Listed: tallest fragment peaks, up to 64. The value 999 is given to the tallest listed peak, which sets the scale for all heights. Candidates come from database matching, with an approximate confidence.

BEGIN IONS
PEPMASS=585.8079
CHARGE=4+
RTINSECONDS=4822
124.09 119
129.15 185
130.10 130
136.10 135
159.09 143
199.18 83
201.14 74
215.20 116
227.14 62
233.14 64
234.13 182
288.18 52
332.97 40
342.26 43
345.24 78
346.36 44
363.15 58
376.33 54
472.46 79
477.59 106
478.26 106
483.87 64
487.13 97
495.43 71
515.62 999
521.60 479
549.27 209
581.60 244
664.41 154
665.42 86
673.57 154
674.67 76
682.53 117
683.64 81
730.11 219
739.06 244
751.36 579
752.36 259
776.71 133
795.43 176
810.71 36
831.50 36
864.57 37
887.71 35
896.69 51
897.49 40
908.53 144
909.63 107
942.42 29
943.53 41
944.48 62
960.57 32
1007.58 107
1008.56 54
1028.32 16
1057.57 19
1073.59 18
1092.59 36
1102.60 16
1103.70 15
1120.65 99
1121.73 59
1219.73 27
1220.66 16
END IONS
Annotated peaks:
  129.15 y1-H2O
  159.09 immonium W
  215.20 a2
  234.13 y2
  345.24 y3-H2O
  363.15 y3
  376.33 y6^2+
  549.27 y4
  581.60 precursor-H2O^4+
  664.41 y5
  665.42 y5 isotope
  673.57 b11-H2O^2+
  682.53 b11^2+
  730.11 b12-H2O^2+
  739.06 b12^2+
  751.36 y6
  752.36 y6 isotope
  795.43 b13^2+
  864.57 y7
  896.69 b15^2+
  960.57 y8-NH3
  1007.58 b8
  1008.56 b8 isotope
  1092.59 y9
  1102.60 b9-H2O
  1120.65 b9
  1121.73 b9 isotope
  1220.66 y10
Best match: ELEKQIEHLKDLISDWESK
Reliability: 0.99
Next best: n/a
Mods: none; Calculated monoisotopic mass: 2339.2009 Da; Precursor error: +0.7 ppm; Intensity explained: 50%; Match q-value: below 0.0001; Protein's organism: Mus musculus; Neutral mass: 2339.202 Da; Residues the ladder does not order: E1-H8, S18-K19

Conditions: Sample species: Mus musculus. Sample conditions: strain: TX1072 female embryonic stem cell line or derived clone; material: embryonic stem cell nuclear extract; extract: anti-FLAG immunoprecipitation, on-bead digest. Enzymatic digestion was performed using trypsin. Instrument used: Orbitrap Fusion. Fragmentation used: HCD. Fragments were measured at unit resolution, so match them within 0.5 m/z.